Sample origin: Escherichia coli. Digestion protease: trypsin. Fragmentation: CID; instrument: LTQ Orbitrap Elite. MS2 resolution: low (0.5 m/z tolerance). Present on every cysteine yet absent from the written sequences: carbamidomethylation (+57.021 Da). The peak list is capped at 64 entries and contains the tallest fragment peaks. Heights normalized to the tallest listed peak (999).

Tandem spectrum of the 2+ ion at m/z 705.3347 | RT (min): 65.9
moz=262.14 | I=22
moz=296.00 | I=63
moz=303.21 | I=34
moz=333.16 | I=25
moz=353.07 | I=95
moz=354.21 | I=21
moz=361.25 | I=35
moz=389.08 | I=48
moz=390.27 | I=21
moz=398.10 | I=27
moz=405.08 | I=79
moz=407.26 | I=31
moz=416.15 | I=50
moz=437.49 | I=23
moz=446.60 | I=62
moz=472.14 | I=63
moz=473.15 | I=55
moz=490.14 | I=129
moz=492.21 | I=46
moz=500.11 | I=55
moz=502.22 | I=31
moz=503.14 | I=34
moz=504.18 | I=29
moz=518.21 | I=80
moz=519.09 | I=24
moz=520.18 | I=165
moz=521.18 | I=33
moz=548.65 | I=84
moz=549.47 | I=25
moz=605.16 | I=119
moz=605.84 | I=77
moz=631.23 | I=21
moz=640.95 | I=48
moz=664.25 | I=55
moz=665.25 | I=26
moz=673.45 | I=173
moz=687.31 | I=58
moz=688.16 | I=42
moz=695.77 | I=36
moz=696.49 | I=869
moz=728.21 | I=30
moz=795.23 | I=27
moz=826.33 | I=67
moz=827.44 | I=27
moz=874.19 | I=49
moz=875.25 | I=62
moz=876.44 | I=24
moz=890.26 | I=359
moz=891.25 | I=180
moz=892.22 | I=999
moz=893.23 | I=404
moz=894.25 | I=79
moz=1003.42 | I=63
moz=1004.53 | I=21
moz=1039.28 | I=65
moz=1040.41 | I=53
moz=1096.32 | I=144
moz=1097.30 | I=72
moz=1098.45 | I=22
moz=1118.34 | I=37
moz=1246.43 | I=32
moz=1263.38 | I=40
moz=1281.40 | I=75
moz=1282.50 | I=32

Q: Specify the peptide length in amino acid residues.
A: Length: 12 residues.

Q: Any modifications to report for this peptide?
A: Modifications to report: none.

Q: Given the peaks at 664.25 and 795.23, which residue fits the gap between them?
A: Observed difference: 130.98. Matching residue: methionine (M). Residue mass: 131.04.

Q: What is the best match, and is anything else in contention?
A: EALGFPMCNKDK - very strong

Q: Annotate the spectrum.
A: 892.22 y7; 696.49 p-H2O 2+; 893.23 y7 isotope; 520.18 y8 2+; 1096.32 y9; 490.14 a5; 605.16 y10 2+; 353.07 b4-H2O; 548.65 y9 2+; 518.21 b5; 1097.30 y9 isotope; 1039.28 y8; 296.00 b3-H2O; 875.25 y7-NH3; 500.11 b5-H2O; 664.25 y5; 1040.41 y8 isotope; 874.19 y7-H2O; 1246.43 b11-NH3; 728.21 b7-H2O; 795.23 y6; 665.25 y5 isotope; 876.44 y7-NH3 isotope; 519.09 b5 isotope; 262.14 y2; 354.21 b4-H2O isotope

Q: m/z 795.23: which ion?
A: Assignment for m/z 795.23: y6, i.e. the last 6 residues (MCNKDK), charge 1+.

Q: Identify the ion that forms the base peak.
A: The signal at m/z 892.22 corresponds to y7, namely the last 7 residues (PMCNKDK), charge 1+.

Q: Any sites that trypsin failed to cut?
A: 1, namely after K10.